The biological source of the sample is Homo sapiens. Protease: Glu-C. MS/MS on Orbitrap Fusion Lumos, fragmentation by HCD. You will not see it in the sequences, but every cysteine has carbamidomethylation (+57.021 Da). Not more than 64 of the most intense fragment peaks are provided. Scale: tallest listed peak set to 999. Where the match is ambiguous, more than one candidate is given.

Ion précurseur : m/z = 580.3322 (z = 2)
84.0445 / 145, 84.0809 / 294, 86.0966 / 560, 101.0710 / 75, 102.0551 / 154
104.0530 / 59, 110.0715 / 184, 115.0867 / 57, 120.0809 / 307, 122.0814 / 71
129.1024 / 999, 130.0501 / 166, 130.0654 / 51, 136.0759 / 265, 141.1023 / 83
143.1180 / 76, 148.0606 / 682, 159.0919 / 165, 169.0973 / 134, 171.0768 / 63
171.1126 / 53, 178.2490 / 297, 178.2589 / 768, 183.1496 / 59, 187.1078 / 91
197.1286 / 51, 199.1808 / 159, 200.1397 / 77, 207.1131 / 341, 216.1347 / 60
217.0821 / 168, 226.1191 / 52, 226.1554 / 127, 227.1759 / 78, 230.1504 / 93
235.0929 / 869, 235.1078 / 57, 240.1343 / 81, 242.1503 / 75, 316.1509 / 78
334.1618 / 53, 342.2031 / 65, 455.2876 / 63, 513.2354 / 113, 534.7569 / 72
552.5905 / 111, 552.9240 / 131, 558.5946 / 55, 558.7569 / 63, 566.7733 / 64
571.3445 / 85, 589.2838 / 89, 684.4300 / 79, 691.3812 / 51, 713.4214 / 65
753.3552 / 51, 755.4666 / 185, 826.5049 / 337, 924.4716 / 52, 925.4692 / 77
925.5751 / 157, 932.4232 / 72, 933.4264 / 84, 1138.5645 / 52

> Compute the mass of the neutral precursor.
Applying (m/z − 1.00728) × 2 yields 1158.650 Da.

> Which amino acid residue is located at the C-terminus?
Glutamate (E)

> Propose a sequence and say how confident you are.
TKDLLLAAVSE
Reliability: 99%

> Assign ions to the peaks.
84.0445 [imm. E-H2O] | 84.0809 [imm. K-NH3] | 86.0966 [imm. L/I] | 102.0551 [imm. E] | 130.0501 [y(1)-H2O] | 148.0606 [y(1)] | 217.0821 [y(2)-H2O] | 230.1504 [b(2)] | 235.0929 [y(2)] | 242.1503 [int. AAV] | 316.1509 [y(3)-H2O] | 334.1618 [y(3)] | 342.2031 [int. DLL] | 455.2876 [int. DLLL] | 571.3445 [b(5)] | 684.4300 [b(6)] | 755.4666 [b(7)] | 826.5049 [b(8)] | 925.5751 [b(9)]

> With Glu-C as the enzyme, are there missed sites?
No, none.

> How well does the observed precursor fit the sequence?
Error in ppm: +0.2 (calculated m/z 580.3321).